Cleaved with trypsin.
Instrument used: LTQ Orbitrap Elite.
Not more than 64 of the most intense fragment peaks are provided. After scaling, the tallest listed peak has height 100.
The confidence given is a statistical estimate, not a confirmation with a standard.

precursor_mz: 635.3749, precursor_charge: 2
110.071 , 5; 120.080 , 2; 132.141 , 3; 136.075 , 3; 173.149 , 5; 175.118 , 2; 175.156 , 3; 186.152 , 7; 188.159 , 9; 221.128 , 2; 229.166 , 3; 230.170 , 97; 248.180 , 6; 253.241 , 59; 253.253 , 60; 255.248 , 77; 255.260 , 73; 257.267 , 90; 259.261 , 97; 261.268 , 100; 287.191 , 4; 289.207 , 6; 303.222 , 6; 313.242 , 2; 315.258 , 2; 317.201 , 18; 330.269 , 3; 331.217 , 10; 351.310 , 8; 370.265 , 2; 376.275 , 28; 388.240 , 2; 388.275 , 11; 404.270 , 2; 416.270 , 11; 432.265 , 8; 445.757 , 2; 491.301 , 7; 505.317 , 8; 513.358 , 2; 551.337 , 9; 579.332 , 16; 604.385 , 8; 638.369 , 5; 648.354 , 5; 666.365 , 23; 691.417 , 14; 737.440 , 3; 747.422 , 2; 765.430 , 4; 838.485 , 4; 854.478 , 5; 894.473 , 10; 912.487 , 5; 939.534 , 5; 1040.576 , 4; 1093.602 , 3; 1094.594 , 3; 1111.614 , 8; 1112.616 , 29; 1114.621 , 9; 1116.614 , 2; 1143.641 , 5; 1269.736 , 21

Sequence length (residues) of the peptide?
The peptide is 7 residues long.

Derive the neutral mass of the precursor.
Take the m/z, subtract 1.00728, multiply what remains by 2, and you get 1268.735 Da.

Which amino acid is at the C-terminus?
Lysine [K].

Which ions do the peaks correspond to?
376.275 is y1, 491.301 is y2, 604.385 is y3, 691.417 is y4, 854.478 is y5, 317.201 is b1, 416.270 is b2, 579.332 is b3, 666.365 is b4, 894.473 is b6, 648.354 is b4-H2O, 289.207 is a1, 388.275 is a2, 551.337 is a3, 638.369 is a4, 1269.736 is prec, 136.075 is immonium Y, 230.170 is tag ion

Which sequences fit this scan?
[TMT6plex]-SVYSIDK[TMT6plex] (secure)

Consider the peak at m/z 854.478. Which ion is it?
Assignment for m/z 854.478: y5, i.e. the last 5 residues (YSIDK), charge 1+.